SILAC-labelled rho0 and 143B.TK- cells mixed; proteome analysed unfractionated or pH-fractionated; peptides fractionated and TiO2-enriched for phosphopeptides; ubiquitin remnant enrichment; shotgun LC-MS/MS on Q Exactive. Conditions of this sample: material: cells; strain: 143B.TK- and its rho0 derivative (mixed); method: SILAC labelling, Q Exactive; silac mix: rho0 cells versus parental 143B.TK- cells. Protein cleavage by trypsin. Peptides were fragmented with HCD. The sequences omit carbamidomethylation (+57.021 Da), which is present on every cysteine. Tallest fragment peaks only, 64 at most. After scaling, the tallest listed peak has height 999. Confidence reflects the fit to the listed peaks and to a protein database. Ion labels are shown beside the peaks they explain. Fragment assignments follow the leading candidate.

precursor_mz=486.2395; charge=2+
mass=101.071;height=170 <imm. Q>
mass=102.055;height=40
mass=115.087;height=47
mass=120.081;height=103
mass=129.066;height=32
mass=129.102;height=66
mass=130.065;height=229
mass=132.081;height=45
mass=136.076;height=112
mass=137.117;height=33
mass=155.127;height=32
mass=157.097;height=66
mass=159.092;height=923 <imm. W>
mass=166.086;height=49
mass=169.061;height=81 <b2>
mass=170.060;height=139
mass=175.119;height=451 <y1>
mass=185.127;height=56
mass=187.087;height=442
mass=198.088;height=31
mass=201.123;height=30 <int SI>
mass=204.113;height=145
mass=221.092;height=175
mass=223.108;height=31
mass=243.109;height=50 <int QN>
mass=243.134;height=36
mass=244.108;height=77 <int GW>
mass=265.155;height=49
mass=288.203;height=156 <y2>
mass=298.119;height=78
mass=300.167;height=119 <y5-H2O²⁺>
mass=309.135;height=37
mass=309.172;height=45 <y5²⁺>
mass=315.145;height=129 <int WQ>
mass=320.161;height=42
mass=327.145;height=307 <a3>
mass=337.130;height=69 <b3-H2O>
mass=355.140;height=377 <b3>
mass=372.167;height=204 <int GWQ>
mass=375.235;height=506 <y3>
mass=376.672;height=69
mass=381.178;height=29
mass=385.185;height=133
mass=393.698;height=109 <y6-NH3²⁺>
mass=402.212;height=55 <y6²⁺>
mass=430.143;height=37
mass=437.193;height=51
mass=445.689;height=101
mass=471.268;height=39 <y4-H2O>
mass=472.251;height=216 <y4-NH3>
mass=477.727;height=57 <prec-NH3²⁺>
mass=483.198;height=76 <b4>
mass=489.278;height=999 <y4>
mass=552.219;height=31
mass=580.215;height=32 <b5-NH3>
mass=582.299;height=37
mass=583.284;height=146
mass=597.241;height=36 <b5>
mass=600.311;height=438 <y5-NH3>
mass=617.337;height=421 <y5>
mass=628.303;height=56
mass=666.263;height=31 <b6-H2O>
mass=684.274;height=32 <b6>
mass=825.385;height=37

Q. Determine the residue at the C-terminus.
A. R, that is, arginine.

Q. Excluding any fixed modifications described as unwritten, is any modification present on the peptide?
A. The answer is yes: cyclisation to pyroglutamate on the N-terminus.

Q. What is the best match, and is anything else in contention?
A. (-17.03)-QGWQNSIR
Certainty: 99%

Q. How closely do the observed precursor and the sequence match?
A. From the calculated m/z, 486.2383, an error of +2.4 ppm follows.